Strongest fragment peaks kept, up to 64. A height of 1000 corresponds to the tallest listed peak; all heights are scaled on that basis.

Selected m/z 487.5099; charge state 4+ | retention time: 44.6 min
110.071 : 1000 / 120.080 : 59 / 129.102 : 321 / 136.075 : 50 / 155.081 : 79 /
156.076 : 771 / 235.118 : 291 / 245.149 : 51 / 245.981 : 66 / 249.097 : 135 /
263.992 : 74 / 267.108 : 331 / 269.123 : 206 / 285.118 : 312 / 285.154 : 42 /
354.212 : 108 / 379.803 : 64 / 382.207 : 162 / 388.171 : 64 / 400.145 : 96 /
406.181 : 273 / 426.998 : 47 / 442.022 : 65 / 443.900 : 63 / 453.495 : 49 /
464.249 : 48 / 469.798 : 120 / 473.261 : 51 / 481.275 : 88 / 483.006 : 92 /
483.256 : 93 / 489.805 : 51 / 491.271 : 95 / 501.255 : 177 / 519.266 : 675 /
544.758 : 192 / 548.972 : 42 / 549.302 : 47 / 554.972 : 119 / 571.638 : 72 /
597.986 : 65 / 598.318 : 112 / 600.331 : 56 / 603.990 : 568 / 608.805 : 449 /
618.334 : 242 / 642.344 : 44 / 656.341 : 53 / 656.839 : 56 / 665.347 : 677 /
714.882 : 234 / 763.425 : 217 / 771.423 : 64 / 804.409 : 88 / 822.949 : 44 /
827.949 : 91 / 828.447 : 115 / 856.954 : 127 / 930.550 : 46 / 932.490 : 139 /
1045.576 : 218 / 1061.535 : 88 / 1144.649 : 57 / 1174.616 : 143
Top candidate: HPGNLVIKQRFSGIDEH - firm, 99%
Mods: none
Molecular formula: C86H135N27O25
Theoretical neutral mass: 1946.0122 Da
Error: -0.9 ppm
Explained intensity: 76%
Backbone bonds with an ion: 11 of 16
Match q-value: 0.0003
Taxon: Homo sapiens
Observed mass: 1946.010 Da
Order not fixed by the main ion series: Q9-I14
Peaks accounted for: y1 (156.076), y2 (285.118), y3 (400.145), y9(2+) (544.758), y10(2+) (608.805), y11(2+) (665.347), y11(3+) (443.900), y12(2+) (714.882), y13(2+) (771.423), y14(2+) (828.447), y15(2+) (856.954), y15(3+) (571.638), y16(3+) (603.990), b2 (235.118), b4 (406.181), b5 (519.266), b6 (618.334), b15(3+) (554.972), b16(3+) (597.986), y2-H2O (267.108), y11-H2O(2+) (656.341), y11-NH3(2+) (656.839), b4-H2O (388.171), b5-H2O (501.255), b15-H2O(2+) (822.949), a5 (491.271), parent-H2O(4+) (483.006), parent-NH3(4+) (483.256), int. PG (155.081), int. PGN (269.123), int. GNL (285.154), int. PGNL (382.207), int. PGNLV (481.275), imm H (110.071), imm F (120.080), b16(3+) M+1 (598.318)

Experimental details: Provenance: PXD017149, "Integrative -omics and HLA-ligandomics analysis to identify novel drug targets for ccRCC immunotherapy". Source organism: Homo sapiens. Conditions of this sample: material: tumor tissue; clinical group: clear cell renal cell carcinoma; extract: HLA class II peptides (Tü39 and L243 immunoprecipitation). Undigested sample; no protease applied. Fragmentation: HCD; instrument: LTQ Orbitrap.